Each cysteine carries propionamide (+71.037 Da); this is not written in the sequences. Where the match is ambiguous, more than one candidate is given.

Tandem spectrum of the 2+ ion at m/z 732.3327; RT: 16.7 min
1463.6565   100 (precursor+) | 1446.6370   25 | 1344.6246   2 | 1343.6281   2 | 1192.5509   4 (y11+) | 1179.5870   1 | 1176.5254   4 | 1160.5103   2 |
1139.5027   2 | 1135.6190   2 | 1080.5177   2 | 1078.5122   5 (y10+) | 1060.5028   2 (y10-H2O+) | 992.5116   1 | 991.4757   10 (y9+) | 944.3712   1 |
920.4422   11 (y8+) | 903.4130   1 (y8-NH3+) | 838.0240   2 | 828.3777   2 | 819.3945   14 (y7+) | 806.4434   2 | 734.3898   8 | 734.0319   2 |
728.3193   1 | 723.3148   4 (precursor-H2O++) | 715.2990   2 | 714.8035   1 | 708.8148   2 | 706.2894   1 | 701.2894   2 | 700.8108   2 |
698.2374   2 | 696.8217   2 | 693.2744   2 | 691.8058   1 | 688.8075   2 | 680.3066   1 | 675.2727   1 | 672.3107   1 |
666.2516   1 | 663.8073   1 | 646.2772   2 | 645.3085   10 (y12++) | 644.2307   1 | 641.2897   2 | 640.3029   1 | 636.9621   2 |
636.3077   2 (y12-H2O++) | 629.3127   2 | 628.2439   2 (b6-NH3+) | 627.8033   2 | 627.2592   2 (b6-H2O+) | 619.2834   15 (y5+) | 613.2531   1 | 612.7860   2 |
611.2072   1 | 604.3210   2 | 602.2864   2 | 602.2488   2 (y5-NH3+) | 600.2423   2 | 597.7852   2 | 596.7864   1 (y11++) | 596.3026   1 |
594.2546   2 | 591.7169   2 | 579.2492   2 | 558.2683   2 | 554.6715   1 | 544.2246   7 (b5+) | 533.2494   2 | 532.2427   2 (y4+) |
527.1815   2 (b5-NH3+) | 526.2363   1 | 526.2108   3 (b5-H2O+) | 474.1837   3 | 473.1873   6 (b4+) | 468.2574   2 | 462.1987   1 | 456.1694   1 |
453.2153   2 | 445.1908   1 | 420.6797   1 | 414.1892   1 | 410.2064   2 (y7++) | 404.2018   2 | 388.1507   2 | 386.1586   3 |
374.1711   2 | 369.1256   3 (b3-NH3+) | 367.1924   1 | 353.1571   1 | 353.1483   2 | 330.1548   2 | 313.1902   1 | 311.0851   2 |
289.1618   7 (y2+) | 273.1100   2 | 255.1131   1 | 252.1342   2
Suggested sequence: CPNSATSLSQDNR (99%)
Mods: only the fixed ones
Explained intensity: 57%
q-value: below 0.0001
From protein: P2Y purinoceptor 12 (P2RY12, Q9H244)
Measured neutral mass: 1462.651 Da
Order taken from the database: S7-L8, Q10-D11, N12-R13

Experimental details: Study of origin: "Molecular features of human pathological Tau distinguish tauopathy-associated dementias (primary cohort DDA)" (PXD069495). Sampled organism(s): Homo sapiens. Conditions of this sample: material: cerebral cortex; clinical group: Alzheimer disease; extract: sarkosyl-insoluble fraction. For digestion, trypsin was used. The mass spectrometer was timsTOF Pro.